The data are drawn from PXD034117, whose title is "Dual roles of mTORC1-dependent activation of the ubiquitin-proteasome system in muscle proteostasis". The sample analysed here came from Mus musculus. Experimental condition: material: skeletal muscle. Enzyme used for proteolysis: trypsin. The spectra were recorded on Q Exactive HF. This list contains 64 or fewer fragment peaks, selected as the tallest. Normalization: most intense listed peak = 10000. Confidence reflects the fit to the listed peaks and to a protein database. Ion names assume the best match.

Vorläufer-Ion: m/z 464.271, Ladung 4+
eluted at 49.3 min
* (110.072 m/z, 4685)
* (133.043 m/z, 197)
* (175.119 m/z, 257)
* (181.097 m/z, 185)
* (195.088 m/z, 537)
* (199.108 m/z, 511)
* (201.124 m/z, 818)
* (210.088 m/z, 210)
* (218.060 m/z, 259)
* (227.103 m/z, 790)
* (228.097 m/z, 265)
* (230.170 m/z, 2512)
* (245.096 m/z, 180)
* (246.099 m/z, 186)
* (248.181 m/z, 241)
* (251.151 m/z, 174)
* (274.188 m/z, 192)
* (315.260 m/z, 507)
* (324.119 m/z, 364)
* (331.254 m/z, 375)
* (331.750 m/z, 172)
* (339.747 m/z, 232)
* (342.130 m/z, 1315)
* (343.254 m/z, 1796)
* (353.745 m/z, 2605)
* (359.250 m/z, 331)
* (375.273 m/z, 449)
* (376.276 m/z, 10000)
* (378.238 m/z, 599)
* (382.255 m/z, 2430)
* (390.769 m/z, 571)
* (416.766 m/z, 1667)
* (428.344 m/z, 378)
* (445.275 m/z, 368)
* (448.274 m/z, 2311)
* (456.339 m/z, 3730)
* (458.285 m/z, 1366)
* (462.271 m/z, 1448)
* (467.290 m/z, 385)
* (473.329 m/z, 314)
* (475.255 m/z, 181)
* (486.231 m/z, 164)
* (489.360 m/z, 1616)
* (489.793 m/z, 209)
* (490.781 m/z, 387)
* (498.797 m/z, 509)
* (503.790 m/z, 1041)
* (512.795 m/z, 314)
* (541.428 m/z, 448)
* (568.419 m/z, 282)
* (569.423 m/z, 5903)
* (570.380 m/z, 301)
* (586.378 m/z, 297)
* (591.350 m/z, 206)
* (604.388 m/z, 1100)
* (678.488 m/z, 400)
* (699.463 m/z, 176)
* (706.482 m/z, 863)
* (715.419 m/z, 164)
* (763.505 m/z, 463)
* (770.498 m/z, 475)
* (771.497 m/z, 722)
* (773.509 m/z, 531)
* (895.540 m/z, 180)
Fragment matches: 110.072 (immonium H) | 133.043 (immonium C(cam)) | 181.097 (TP-H2O internal) | 195.088 (HG internal) | 199.108 (TP internal) | 218.060 (GC[Carbamidomethyl] internal) | 227.103 (PE internal) | 230.170 (whole tag) | 251.151 (IH internal) | 315.260 (a1) | 324.119 (PED-H2O internal) | 342.130 (PED internal) | 343.254 (b1) | 353.745 (b4^2+) | 359.250 (y1-NH3) | 376.276 (y1) | 382.255 (b5^2+) | 428.344 (a2) | 456.339 (b2) | 462.271 (b6^2+) | 489.360 (y2) | 503.790 (b7-H2O^2+) | 512.795 (b7^2+) | 541.428 (a3) | 569.423 (b3) | 586.378 (y3-H2O) | 604.388 (y3) | 678.488 (a4) | 706.482 (b4) | 715.419 (y4-H2O) | 763.505 (b5)
Putative peptide: [TMT6plex]-LIIHGC[Carbamidomethyl]TPEDIK[TMT6plex]
Match confidence: 99%
Also possible: nothing close
Mods: a TMT 6/10/11-plex tag on the N-terminus, carbamidomethylation on C6 and a TMT 6/10/11-plex tag on K12
Molecular formula: C77[13C]8H142N18[15N]2O23S
Bond coverage: 10 of 11
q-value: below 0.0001
From protein: Titin (Ttn, A2ASS6)
Measured neutral mass: 1853.055 Da